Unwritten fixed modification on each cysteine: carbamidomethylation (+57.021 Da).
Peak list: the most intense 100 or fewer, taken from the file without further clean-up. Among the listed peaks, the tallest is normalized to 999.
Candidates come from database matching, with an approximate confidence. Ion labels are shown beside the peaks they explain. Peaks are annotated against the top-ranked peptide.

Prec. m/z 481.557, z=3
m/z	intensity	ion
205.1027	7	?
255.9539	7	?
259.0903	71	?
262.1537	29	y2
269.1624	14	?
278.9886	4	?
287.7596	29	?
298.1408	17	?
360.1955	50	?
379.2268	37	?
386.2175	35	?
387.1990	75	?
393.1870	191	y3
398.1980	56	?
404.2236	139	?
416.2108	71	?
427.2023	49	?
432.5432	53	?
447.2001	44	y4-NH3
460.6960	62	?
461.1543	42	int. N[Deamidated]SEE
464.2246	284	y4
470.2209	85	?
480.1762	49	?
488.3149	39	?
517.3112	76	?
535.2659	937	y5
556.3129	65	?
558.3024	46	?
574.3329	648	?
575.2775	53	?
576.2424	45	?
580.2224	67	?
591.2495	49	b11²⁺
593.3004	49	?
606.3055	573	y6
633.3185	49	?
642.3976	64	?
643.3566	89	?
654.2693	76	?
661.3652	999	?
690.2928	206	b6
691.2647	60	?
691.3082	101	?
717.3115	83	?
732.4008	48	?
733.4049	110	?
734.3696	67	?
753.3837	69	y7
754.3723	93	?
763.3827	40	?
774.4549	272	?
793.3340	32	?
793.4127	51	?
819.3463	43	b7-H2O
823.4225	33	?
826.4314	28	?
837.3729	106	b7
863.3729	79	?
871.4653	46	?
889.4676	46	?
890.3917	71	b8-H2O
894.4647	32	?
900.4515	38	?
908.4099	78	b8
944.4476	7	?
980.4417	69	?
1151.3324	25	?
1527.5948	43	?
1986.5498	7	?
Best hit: TKN[Deamidated]SEEFAAAMSR 90%
Mods: deamidation on N3
Theoretical neutral mass: 1441.6507 Da
Matched intensity: 37%
Bonds covered: 6 of 12
Organism: Homo sapiens

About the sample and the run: The origin of the sample is Homo sapiens. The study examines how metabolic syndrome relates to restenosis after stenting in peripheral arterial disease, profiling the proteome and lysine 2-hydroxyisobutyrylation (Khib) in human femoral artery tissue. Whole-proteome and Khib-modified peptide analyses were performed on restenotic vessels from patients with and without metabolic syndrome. The proteins underwent trypsin digestion. The mass spectrometer was timsTOF Pro. Peaks come from MaxQuant's processed lists, in which most multiply charged fragments are given as 1+.